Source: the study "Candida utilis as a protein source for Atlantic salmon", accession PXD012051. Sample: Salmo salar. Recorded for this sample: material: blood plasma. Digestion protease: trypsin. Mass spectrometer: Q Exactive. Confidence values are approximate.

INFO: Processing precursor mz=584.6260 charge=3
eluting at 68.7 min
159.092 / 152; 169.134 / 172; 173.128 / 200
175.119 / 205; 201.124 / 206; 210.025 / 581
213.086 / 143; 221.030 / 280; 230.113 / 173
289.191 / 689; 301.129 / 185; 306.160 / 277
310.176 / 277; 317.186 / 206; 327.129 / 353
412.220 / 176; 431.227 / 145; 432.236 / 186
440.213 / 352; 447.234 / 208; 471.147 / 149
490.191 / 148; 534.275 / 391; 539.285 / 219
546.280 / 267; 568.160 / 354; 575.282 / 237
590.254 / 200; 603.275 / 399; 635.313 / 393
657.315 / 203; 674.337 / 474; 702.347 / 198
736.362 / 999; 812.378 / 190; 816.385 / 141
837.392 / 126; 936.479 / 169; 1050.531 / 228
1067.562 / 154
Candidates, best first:
#1 YPDNLVNSLTTSHYK [0.99]
Modifications: none; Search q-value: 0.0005; Order taken from the database: Y1-N4, S8-L9, Y14-K15
Matched peaks:
159.092 / 152 (n/a); 169.134 / 172 (n/a); 173.128 / 200 (n/a)
175.119 / 205 (n/a); 201.124 / 206 (n/a); 210.025 / 581 (n/a)
213.086 / 143 (n/a); 221.030 / 280 (n/a); 230.113 / 173 (n/a)
289.191 / 689 (n/a); 301.129 / 185 (n/a); 306.160 / 277 (n/a)
310.176 / 277 (y2); 317.186 / 206 (n/a); 327.129 / 353 (internal PDN)
412.220 / 176 (n/a); 431.227 / 145 (n/a); 432.236 / 186 (n/a)
440.213 / 352 (internal PDNL); 447.234 / 208 (y3); 471.147 / 149 (n/a)
490.191 / 148 (b4); 534.275 / 391 (y4); 539.285 / 219 (internal PDNLV)
546.280 / 267 (n/a); 568.160 / 354 (n/a); 575.282 / 237 (a5)
590.254 / 200 (n/a); 603.275 / 399 (b5); 635.313 / 393 (y5)
657.315 / 203 (n/a); 674.337 / 474 (n/a); 702.347 / 198 (b6)
736.362 / 999 (y6); 812.378 / 190 (n/a); 816.385 / 141 (b7)
837.392 / 126 (n/a); 936.479 / 169 (y8); 1050.531 / 228 (y9)
1067.562 / 154 (n/a)